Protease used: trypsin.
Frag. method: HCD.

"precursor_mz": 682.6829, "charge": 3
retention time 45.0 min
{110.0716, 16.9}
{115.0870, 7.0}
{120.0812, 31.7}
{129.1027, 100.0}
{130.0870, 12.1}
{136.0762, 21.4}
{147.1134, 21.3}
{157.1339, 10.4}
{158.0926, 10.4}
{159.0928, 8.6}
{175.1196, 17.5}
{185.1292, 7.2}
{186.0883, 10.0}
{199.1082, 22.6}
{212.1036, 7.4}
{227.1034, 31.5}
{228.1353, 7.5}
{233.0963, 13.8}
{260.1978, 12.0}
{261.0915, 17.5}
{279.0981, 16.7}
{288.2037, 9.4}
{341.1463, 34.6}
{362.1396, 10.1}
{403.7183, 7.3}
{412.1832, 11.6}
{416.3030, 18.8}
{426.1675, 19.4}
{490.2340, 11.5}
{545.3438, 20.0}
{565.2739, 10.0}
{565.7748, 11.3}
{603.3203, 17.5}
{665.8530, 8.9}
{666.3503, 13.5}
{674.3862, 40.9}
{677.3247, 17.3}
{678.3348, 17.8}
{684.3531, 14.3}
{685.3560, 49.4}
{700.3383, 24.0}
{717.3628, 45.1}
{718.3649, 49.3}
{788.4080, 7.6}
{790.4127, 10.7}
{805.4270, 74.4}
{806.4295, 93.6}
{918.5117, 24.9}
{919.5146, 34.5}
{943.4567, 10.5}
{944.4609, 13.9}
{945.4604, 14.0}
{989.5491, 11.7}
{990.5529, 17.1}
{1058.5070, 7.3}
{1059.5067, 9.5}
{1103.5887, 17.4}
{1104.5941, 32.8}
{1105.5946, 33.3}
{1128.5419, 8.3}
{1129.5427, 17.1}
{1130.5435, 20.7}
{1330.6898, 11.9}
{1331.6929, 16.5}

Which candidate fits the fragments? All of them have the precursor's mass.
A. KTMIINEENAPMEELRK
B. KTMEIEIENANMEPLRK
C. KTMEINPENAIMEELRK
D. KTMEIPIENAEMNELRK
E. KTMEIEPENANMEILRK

Pick C, KTMEINPENAIMEELRK. Matching b and y ions: 5 for A, 4 for B, 13 for C, 6 for D and 4 for E.

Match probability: 99%
Peak identities: 129.1027: y1-H2O, 805.4270: y6, 717.3628: b6, 674.3862: y5, 341.1463: internal NPE, 918.5117: y7, 700.3383: b6-NH3, 147.1134: y1, 545.3438: y4, 416.3030: y3, 603.3203: b5, 1103.5887: y9, 130.0870: y1-NH3, 989.5491: y8, 412.1832: internal PENA, 490.2340: b4, 943.4567: b8, 362.1396: internal TME, 1128.5419: b10, 788.4080: y6-NH3